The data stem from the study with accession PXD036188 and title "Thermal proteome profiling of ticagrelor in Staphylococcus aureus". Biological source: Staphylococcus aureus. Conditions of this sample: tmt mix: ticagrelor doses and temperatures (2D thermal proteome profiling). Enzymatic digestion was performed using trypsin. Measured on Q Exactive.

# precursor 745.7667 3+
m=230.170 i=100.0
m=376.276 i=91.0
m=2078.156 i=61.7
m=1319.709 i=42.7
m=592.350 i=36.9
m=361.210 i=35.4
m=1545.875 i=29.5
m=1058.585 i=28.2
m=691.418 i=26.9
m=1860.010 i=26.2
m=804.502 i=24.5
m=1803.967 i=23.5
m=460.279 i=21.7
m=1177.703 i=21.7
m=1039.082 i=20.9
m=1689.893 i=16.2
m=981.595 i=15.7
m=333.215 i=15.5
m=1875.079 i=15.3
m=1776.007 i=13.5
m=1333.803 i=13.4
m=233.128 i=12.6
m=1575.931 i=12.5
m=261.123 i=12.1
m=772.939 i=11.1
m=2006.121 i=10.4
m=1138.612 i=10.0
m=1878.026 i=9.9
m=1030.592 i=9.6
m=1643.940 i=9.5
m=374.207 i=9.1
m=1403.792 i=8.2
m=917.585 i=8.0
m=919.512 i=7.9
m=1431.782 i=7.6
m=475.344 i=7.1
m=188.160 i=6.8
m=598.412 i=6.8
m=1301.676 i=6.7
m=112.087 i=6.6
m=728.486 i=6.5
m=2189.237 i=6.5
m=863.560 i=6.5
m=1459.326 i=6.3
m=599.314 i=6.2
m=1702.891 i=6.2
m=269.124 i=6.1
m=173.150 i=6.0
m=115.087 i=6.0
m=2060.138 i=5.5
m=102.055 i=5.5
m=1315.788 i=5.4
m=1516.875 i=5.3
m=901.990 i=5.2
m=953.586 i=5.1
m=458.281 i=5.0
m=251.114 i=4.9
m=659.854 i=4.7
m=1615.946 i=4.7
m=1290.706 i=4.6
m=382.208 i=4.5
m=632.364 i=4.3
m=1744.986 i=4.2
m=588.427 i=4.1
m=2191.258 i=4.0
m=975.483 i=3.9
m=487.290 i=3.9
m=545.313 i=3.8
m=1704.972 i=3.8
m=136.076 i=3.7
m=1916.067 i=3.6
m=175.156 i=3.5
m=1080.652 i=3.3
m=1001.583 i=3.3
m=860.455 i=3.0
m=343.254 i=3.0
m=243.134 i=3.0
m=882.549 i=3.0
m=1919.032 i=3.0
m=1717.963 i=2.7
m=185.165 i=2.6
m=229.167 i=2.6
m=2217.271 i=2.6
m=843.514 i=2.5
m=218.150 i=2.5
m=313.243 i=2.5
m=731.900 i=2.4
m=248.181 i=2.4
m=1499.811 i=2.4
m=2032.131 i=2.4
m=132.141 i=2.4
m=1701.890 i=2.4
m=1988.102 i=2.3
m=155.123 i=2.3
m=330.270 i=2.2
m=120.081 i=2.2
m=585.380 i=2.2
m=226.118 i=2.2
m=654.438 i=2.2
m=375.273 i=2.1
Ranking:
1. (tmt)-MVAELERPYILVTDK(tmt) 0.99
Mods: a TMT 6/10/11-plex tag on the N-terminus and a TMT 6/10/11-plex tag on K15; Elemental formula: C96[13C]8H173N21[15N]2O28S; Calculated monoisotopic mass: 2234.2750 Da; Error: +1.5 ppm; Explained intensity: 59%; Precursor neutral mass: 2234.278 Da
Explained peaks: {"376.276": "y1", "592.350": "y3", "691.418": "y4", "804.502": "y5", "917.585": "y6", "1080.652": "y7", "1177.703": "y8", "1333.803": "y9", "1575.931": "y11", "1704.972": "y12", "1776.007": "y13", "1875.079": "y14", "361.210": "b1", "460.279": "b2", "1058.585": "b7", "659.854": "b9(2+)", "1431.782": "b10", "772.939": "b11(2+)", "1643.940": "b12", "1744.986": "b13", "1860.010": "b14", "1315.788": "y9-H2O", "1138.612": "b8-NH3", "1301.676": "b9-NH3", "333.215": "a1", "1030.592": "a7", "1403.792": "a10", "1615.946": "a12", "233.128": "internal PY-CO", "243.134": "internal EL", "261.123": "internal PY", "374.207": "internal PYI", "487.290": "internal PYIL", "102.055": "imm(E)", "112.087": "imm(R-NH3)", "136.076": "imm(Y)", "230.170": "whole tag"}